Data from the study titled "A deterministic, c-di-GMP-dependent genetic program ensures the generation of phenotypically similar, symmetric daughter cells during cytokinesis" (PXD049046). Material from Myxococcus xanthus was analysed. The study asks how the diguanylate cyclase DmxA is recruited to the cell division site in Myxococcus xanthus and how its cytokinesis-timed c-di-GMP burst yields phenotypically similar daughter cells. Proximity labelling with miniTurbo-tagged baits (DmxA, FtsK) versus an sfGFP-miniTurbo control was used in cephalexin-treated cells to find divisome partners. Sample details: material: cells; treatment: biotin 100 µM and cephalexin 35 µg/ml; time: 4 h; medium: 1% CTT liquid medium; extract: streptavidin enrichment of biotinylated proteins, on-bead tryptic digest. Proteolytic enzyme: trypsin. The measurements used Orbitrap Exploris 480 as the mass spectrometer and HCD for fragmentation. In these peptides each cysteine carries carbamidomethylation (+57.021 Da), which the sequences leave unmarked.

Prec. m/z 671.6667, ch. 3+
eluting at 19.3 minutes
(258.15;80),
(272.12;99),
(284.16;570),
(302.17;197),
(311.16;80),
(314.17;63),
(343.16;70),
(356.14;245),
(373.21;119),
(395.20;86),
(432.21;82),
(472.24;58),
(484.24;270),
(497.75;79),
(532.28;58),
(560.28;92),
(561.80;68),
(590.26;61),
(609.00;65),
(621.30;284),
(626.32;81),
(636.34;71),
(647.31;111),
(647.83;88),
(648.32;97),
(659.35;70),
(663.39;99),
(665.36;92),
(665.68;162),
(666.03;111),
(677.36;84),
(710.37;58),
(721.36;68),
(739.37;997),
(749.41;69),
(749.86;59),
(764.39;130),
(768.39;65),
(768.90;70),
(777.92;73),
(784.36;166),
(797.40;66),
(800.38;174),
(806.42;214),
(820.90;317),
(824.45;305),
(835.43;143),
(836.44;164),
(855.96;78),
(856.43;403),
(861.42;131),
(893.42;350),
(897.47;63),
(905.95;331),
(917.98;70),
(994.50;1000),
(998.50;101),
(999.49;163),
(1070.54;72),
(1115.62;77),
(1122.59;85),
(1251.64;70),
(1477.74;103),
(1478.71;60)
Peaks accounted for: 395.20 = y(3)+, 621.30 = y(5)+, 311.16 = y(5)++, 784.36 = y(6)+, 994.50 = y(8)+, 497.75 = y(8)++, 1122.59 = y(9)+, 561.80 = y(9)++, 1251.64 = y(10)+, 626.32 = y(10)++, 1477.74 = y(12)+, 739.37 = y(12)++, 820.90 = y(13)++, 856.43 = y(14)++, 905.95 = y(15)++, 302.17 = b(3)+, 373.21 = b(4)+, 284.16 = b(3)-H2O+, 258.15 = int. EK, 356.14 = int. PEE, 484.24 = int. PEEK
ID: TTVAYPEEKPIYPEGYR
Assignment confidence: high, 99%
PTMs: none | Molecular formula: C93H137N21O29 | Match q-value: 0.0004 | From protein: NADH-quinone oxidoreductase subunit I (nuoI, Q1D8T0) | Position in protein: 57-73 | Cleavage: one end was not made by the enzyme